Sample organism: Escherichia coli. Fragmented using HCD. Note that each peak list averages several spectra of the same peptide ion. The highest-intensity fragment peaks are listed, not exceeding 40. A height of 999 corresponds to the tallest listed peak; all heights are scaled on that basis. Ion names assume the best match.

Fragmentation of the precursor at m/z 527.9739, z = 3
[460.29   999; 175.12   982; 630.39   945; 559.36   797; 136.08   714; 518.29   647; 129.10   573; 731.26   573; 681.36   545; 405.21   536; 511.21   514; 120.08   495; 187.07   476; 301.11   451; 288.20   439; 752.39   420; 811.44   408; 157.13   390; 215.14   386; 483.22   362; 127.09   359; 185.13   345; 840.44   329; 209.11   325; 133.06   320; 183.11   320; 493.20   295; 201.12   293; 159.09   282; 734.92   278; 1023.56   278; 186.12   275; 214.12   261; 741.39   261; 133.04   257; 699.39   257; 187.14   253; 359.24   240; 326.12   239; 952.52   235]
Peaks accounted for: 460.29 (y4), 175.12 (y1), 630.39 (y6), 559.36 (y5), 157.13 (a2), 185.13 (b2), 734.92 (y14(2+)), 1023.56 (b10), 699.39 (y13(2+)), 359.24 (y3), 952.52 (b9)
First choice: LANRPESALAVTLAR
How sure: 0.99
Molecular formula: C68H120N22O21; Monoisotopic mass: 1580.8998 Da; Explained intensity: 33%; Protein: Bifunctional protein PutA (putA, P09546); Location: 1110-1124; Species: Escherichia coli; Order not fixed by the main ion series: N3-L9, L13-A14